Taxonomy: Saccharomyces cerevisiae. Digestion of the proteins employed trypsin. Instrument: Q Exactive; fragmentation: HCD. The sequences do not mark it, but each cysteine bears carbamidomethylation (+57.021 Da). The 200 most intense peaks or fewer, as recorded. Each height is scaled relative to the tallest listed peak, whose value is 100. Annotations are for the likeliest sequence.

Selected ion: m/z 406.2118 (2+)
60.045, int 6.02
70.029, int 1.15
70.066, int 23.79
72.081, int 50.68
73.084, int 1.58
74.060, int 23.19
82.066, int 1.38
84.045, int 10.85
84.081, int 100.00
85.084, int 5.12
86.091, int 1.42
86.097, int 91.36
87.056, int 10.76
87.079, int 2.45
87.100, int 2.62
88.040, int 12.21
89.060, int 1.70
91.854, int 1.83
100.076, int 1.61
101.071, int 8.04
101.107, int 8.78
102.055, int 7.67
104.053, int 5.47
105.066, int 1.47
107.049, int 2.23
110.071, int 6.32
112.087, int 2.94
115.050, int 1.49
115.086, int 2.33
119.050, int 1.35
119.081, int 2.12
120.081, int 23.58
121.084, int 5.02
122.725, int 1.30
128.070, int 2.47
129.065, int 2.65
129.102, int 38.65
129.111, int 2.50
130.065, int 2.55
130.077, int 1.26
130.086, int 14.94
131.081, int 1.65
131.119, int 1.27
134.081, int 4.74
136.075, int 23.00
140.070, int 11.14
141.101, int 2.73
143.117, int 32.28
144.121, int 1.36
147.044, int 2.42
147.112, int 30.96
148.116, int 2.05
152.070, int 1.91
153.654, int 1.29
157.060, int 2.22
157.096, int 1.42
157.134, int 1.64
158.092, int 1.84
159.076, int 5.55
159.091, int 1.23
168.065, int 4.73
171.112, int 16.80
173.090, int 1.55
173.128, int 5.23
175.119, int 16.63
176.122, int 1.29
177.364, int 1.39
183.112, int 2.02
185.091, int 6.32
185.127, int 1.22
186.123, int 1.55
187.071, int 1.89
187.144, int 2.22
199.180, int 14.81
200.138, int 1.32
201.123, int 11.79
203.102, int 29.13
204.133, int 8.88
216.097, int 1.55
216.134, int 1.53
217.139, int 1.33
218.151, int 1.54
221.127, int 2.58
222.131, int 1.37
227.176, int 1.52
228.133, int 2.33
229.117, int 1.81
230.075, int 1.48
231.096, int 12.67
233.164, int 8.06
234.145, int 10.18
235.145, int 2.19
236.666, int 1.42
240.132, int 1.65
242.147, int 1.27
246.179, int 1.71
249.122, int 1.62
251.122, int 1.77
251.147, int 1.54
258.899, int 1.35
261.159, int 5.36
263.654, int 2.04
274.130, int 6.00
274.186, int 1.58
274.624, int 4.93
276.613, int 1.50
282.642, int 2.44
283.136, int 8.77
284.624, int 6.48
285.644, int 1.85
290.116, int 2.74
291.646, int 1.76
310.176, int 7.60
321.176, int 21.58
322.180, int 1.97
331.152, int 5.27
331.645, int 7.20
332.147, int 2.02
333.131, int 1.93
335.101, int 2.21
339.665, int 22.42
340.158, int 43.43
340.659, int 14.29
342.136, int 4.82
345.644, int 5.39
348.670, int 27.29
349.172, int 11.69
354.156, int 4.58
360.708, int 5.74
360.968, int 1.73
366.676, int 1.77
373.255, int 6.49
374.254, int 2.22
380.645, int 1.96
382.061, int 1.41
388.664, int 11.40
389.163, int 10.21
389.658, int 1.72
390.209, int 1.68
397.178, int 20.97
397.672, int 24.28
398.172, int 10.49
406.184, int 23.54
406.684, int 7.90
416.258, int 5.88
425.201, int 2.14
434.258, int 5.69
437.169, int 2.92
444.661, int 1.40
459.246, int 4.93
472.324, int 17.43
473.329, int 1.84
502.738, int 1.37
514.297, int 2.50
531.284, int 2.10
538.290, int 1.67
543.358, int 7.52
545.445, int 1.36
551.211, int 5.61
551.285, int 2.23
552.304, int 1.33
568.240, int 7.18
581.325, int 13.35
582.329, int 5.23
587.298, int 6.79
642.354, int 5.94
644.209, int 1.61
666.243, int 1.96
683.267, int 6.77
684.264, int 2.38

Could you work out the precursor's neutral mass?
The neutral mass is 810.409 Da, from (m/z − 1.00728) × 2.

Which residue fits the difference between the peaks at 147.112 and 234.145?
The match is serine (S): gap 87.033, residue mass 87.032.

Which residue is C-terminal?
Lysine, symbol K.

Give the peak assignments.
147.112	y1
234.145	y2
321.176	y3
434.258	y4
581.325	y5
231.096	b2
129.102	y1-H2O
130.086	y1-NH3
216.134	y2-H2O
74.060	a1
203.102	a2
60.045	immonium S
84.045	immonium E-H2O
84.081	immonium K-NH3
86.097	immonium L/I
101.107	immonium K
102.055	immonium E
120.081	immonium F
85.084	immonium K-NH3+i
87.100	immonium L/I+i
121.084	immonium F+i
148.116	y1+i
322.180	y3+i
582.329	y5+i

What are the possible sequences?
TEFISSK
Probability: 99%

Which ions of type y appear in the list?
y1, y2, y3, y4 and y5.